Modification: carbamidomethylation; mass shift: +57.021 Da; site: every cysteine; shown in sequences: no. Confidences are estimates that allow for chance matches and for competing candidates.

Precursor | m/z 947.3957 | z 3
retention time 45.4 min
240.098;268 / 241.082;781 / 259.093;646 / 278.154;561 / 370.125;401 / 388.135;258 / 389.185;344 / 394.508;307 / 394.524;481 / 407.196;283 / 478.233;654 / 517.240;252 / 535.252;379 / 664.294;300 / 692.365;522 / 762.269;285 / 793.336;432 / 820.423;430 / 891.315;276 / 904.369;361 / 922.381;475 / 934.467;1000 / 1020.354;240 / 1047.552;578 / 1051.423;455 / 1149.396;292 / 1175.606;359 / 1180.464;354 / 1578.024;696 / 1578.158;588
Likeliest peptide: (pyro)-QPS(ph)KEEEEEEEEEQLNQTLAEMK
Confidence: 99%
Formula: C113H179N28O53PS; Calculated mass: 2839.1631 Da; Precursor error: +0.8 ppm; Explained intensity: 78%; Cleavages seen: 12 of 22; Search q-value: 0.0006; Source protein: pre-rRNA 2'-O-ribose RNA methyltransferase FTSJ3 (FTSJ3, Q8IY81); Position in protein: 354-376; Protein's organism: Homo sapiens; Precursor neutral mass: 2839.165 Da
Labelled peaks: internal EE-H2O at 241.082 | internal EE at 259.093 | y2 at 278.154 | internal EEE-H2O at 370.125 | internal EEE at 388.135 | y3-H2O at 389.185 | y3 at 407.196 | y4 at 478.233 | b5-H3PO4 at 535.252 | b6-H3PO4 at 664.294 | y6 at 692.365 | b6 at 762.269 | b7-H3PO4 at 793.336 | y7 at 820.423 | b7 at 891.315 | b8-H3PO4 at 922.381 | y8 at 934.467 | b8 at 1020.354 | y9 at 1047.552 | b9-H3PO4 at 1051.423 | b9 at 1149.396 | y10 at 1175.606 | b10-H3PO4 at 1180.464

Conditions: Sample: Homo sapiens. The sample: strain: U2OS; material: cells; genotype: stable HA-RelA expression; treatment: etoposide; dose: 50 µM; time: 30 min; medium: DMEM with 10% FBS; extract: anti-HA RelA immunoprecipitation, TiO2 phosphopeptide enrichment. Cleavage enzyme: trypsin. How were the spectra acquired? On Q Exactive HF, using HCD.